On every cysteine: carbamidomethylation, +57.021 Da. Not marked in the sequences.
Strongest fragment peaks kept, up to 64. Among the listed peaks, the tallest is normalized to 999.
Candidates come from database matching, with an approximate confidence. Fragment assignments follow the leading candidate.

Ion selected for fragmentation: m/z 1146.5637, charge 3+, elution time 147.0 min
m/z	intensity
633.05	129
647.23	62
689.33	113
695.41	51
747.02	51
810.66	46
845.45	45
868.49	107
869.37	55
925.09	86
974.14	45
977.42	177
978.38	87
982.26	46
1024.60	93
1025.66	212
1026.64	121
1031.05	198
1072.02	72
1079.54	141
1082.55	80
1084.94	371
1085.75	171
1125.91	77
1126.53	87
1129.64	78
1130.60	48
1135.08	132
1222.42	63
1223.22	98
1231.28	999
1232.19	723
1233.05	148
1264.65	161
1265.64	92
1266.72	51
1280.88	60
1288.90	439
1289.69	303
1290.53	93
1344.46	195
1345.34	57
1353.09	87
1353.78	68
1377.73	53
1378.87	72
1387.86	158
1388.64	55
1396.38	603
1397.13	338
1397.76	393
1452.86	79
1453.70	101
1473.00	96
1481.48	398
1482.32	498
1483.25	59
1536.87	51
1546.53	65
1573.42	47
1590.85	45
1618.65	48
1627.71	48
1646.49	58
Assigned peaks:
633.05 y11^2
647.23 b6
689.33 y12^2
695.41 y6
747.02 y13^2
845.45 b8-17
868.49 y15^2
925.09 y16^2
977.42 b9
978.38 b9+i
1025.66 y18^2
1031.05 b19^2
1082.55 y19^2
1084.94 y29^3
1125.91 y20^2
1231.28 y22^2
1264.65 y11
1265.64 y11+i
1288.90 y23^2
1353.09 y24^2
1377.73 y12
1396.38 y25^2
1452.86 y26^2
1481.48 y27^2
1646.49 b30^2
Leading candidate: GQYQGLSQDPNSLSNLDQDLPNNMIHQVAIK 0.99
Mods: none | Chemical formula: C146H233N43O51S | Bond coverage: 17 of 30 | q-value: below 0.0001 | Neutral mass: 3436.669 Da | Stretches of unproven order: G1-Q2, Y3-Q4, P10-N11, S14-N15, D17-Q18, P21-I25, H26-I30

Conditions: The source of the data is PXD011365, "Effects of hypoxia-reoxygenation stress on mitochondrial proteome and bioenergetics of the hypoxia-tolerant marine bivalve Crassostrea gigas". The material is from Magallana gigas. The sample: material: gill mitochondria; extract: phosphoprotein-enriched mitochondrial proteins. Enzyme: trypsin. Fragmentation | CID. MS2 resolution: low (0.5 m/z tolerance).